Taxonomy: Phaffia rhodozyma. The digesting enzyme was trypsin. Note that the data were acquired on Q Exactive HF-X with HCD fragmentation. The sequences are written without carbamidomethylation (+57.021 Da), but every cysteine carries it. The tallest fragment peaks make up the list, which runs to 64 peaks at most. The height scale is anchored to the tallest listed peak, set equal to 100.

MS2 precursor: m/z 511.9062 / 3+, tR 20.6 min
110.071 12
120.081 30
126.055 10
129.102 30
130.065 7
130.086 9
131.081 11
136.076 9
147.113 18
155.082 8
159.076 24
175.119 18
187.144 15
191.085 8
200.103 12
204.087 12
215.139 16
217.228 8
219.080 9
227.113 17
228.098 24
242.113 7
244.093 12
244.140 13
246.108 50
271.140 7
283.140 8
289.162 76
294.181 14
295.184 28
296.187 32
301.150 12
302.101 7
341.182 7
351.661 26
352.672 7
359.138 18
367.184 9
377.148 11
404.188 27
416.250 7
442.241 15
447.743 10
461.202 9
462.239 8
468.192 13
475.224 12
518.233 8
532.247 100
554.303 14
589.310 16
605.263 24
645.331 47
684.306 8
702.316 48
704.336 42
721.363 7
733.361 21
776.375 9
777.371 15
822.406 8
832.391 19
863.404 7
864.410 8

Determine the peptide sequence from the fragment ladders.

A precursor at m/z 511.9062 with charge 3+ means a neutral mass of 1532.697 Da.

Take water plus a proton (19.018) as the start and read the y series from the C-terminus:
y1 175.119: +156.101 = R
y2 289.162: +114.043 = N
y3 404.188: +115.026 = D
y4 518.233: +114.045 = N
y5 605.263: +87.030 = S
y6 702.316: +97.053 = P
Remaining mass between the last y ion and MH+: 831.39 = an unread stretch

We read the b series from the N-terminus, starting from a proton (1.007):
b2 244.140: +243.133 = a gap consistent with D + K, or R + S
b4 442.241: +198.101 = a gap consistent with P + T
b5 589.310: +147.069 = F
b6 704.336: +115.026 = D
b7 832.391: +128.055 = Q

What the steps support is <243.133><198.101>FDQPSNDNR; they leave the rest open.

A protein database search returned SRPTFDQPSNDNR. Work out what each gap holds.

SR weighs 243.133, for the gap of 243.133.
PT weighs 198.100, for the gap of 198.101.
The peptide's calculated mass is 1532.697 Da.

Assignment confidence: 99%
Peak annotations:
| m/z | ion |
|---|---|
| 120.081 | immonium F |
| 175.119 | y1 |
| 227.113 | b2-NH3 |
| 244.140 | b2 |
| 289.162 | y2 |
| 351.661 | y6++ |
| 352.672 | b6++ |
| 404.188 | y3 |
| 442.241 | b4 |
| 461.202 | internal-PTFD |
| 518.233 | y4 |
| 589.310 | b5 |
| 605.263 | y5 |
| 684.306 | y6-H2O |
| 702.316 | y6 |
| 704.336 | b6 |
| 832.391 | b7 |